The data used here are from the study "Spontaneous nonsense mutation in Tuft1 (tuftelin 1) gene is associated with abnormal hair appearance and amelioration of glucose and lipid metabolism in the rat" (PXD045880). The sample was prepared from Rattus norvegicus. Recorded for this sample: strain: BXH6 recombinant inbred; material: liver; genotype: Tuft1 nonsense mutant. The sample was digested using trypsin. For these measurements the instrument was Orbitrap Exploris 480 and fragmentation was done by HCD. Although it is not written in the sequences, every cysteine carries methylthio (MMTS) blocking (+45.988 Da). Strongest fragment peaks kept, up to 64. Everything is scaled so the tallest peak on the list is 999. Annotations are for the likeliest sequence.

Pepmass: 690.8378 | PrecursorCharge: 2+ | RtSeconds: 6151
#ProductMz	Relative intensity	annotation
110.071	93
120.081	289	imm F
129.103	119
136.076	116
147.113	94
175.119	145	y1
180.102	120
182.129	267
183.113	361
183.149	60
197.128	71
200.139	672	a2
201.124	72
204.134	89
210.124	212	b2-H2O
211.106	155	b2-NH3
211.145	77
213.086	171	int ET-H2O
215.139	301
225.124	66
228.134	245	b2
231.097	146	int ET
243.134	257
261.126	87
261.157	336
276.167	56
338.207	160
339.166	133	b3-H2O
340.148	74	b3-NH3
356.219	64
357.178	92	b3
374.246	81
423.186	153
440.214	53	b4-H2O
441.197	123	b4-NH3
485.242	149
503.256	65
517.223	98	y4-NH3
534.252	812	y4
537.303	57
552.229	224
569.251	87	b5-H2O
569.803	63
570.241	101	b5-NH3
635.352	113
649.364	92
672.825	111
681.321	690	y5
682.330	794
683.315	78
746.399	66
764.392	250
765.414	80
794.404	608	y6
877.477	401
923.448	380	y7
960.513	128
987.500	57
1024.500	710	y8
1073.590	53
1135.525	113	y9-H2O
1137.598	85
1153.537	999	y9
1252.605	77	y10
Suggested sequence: QVETELFPCLR
ID confidence: high
Alternative assignments: none
Elemental formula: C60H97N15O18S2
Monoisotopic mass: 1379.6577 Da
Precursor error: +2.4 ppm
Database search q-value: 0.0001
Order not shown by the fragments: P8-L10
Further peaks fit a co-eluting peptide: ELLM[+15.9949]LENFIGGK/2 at m/z 690.37, with 147.113 = y1, 204.134 = y2, 243.134 = b2, 261.157 = y3, 356.219 = b3, 503.256 = b4, 635.352 = y6, 764.392 = y7, 877.477 = y8, 1137.598 = y10